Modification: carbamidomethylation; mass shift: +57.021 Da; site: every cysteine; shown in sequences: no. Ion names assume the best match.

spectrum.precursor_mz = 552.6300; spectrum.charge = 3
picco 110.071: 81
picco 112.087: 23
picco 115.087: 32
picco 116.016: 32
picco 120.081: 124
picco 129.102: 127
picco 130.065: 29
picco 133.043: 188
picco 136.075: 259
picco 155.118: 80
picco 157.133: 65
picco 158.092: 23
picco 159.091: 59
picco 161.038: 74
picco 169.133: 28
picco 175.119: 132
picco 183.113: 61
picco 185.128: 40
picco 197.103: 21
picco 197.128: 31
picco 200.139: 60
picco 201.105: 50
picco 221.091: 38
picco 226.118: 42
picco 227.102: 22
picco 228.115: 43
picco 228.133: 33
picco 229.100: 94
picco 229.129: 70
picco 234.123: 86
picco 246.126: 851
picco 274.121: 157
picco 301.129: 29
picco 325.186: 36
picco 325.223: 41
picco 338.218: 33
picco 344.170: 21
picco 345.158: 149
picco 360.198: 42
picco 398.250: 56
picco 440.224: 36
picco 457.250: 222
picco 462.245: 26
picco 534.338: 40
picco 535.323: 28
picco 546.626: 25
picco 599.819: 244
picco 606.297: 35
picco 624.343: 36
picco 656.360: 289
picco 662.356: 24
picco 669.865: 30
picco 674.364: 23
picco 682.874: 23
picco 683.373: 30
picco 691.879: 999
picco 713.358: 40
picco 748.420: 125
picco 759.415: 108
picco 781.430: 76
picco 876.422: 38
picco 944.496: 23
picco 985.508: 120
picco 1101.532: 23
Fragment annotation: {"112.087": "imm. R-NH3", "133.043": "a1", "157.133": "int LA-CO", "158.092": "y1-NH3", "159.091": "imm. W", "175.119": "y1", "185.128": "int LA", "227.102": "int PE", "246.126": "a2", "274.121": "b2", "344.170": "y2-NH3", "345.158": "b3", "398.250": "int AIGR", "440.224": "int GRPE", "462.245": "y3", "546.626": "parent-H2O^3", "599.819": "y10^2", "656.360": "y11^2", "662.356": "y5", "682.874": "y12-H2O^2", "683.373": "y12-H2O^2 13C", "691.879": "y12^2", "748.420": "y13^2", "759.415": "y6", "985.508": "y8"}
Peptide matches:
  CLAIGRPEPTVTWR | confident
Modifications: only the fixed ones | Monoisotopic mass: 1654.8613 Da | Matched intensity: 63% | Protein: Opioid-binding protein/cell adhesion molecule (OPCML, Q14982)
Further peaks fit a co-eluting peptide: YGELLHYPQVPGGAR (3+, m/z 552.95): b2 221.091, y4 360.198, y5 457.250, b6 713.358, y8 781.430, b7 876.422, y9 944.496, b9 1101.532

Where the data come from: Source organism: Homo sapiens. Sample conditions: material: urine; clinical group: healthy; extract: protein fraction (ultrafiltration retentate, digested); fraction: fraction 6; method: LC-MS/MS, Q Exactive. MS2 fragmentation method: HCD.